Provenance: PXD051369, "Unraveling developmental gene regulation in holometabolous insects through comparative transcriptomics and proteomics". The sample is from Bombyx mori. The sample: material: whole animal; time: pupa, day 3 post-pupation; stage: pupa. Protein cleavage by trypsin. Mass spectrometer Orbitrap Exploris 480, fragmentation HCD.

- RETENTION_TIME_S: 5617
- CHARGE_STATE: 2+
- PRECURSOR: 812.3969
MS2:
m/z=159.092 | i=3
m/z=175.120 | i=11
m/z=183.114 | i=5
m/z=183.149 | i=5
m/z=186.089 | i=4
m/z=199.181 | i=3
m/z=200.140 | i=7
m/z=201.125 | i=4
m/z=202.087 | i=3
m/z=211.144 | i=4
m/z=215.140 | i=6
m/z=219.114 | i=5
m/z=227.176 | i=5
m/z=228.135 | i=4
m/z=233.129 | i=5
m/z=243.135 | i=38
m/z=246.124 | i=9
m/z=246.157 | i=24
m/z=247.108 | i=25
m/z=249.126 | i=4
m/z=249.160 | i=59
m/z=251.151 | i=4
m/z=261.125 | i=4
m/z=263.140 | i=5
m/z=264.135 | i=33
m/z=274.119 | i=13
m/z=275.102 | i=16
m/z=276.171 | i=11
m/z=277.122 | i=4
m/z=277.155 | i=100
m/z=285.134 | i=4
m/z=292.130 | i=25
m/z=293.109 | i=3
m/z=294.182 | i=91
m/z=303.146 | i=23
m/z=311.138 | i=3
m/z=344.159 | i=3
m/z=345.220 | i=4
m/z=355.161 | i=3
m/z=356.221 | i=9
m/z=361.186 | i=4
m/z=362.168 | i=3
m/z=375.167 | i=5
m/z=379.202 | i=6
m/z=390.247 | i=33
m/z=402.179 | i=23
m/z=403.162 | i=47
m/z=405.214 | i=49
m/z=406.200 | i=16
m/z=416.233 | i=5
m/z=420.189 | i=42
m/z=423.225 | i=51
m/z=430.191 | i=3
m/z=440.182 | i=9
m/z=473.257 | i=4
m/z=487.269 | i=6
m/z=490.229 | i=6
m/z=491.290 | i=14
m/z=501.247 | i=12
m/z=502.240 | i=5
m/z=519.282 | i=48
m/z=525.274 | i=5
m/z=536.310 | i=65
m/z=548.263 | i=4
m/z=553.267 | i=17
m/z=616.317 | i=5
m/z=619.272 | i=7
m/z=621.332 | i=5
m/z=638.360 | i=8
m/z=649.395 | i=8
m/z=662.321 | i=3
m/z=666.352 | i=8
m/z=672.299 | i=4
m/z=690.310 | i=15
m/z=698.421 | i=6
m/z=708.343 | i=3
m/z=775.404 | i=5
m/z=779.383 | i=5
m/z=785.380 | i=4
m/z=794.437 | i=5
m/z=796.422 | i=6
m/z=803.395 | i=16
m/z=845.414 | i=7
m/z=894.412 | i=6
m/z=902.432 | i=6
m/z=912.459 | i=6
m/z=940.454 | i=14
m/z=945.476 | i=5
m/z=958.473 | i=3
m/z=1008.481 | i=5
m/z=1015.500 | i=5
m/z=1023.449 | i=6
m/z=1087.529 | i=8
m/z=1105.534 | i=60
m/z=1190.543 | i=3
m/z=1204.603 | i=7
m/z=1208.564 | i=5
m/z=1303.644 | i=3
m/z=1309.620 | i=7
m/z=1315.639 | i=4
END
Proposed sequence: QYQVPYTQEALHF (0.99)
PTMs: none | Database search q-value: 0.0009 | Cleavage: one end was not made by the enzyme | Order taken from the database: Q1-Y2, T7-Q8, H12-F13
Labelled peaks: 264.135 a2+; 274.119 b2-H2O+; 275.102 b2-NH3+; 285.134 y2-H2O+; 292.130 b2+; 303.146 y2+; 402.179 b3-H2O+; 403.162 b3-NH3+; 416.233 y3+; 420.189 b3+; 430.191 int(TQEA); 487.269 y4+; 490.229 int(PYTQ); 501.247 b4-H2O+; 553.267 y9++; 616.317 b5+; 619.272 int(PYTQE); 690.310 int(PYTQEA); 779.383 b6+; 803.395 prec-H2O++; 845.414 y7+; 1008.481 b8+; 1087.529 y9-H2O+; 1105.534 y9+; 1190.543 b10-H2O+; 1204.603 y10+; 1208.564 b10+; 1303.644 b11-H2O+; 1315.639 y11-NH3+